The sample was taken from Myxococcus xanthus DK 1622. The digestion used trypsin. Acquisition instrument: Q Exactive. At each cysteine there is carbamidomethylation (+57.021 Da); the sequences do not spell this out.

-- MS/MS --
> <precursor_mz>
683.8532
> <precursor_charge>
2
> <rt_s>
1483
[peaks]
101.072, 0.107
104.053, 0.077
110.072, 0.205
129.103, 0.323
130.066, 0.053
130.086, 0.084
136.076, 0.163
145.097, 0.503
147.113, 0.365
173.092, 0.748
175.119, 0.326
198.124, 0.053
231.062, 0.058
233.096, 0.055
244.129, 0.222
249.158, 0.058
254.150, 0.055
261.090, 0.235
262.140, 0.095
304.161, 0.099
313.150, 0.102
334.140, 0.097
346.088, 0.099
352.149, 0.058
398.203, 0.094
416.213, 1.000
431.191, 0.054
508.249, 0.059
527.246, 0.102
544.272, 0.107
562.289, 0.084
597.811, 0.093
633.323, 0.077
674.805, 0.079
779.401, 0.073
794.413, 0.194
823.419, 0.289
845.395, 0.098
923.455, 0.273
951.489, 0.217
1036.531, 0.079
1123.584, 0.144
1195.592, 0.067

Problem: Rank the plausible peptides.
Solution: TAASLEHLQPGDK
Confidence in the match: confident
Next best: n/a

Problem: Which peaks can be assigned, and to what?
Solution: y1 at 147.113 | y2 at 262.140 | y4 at 416.213 | y5 at 544.272 | y7 at 794.413 | y8 at 923.455 | y9 at 1036.531 | y10 at 1123.584 | y10^2 at 562.289 | y11^2 at 597.811 | y12^2 at 633.323 | b2 at 173.092 | b3 at 244.129 | b8 at 823.419 | b9 at 951.489 | y1-H2O at 129.103 | y1-NH3 at 130.086 | y4-H2O at 398.203 | y5-NH3 at 527.246 | b4-H2O at 313.150 | a2 at 145.097 | internal EHLQ at 508.249 | imm(Q) at 101.072 | imm(H) at 110.072

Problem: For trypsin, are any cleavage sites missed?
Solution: No missed cleavages.

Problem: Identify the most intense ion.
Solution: m/z 416.213 is y4: the last 4 residues (PGDK), charge 1+.

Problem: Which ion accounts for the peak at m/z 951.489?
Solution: At m/z 951.489: b9, corresponding to the first 9 residues (TAASLEHLQ), charge 1+.

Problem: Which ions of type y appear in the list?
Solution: y1, y2, y4, y5, y7, y8, y9, y10, y11 and y12.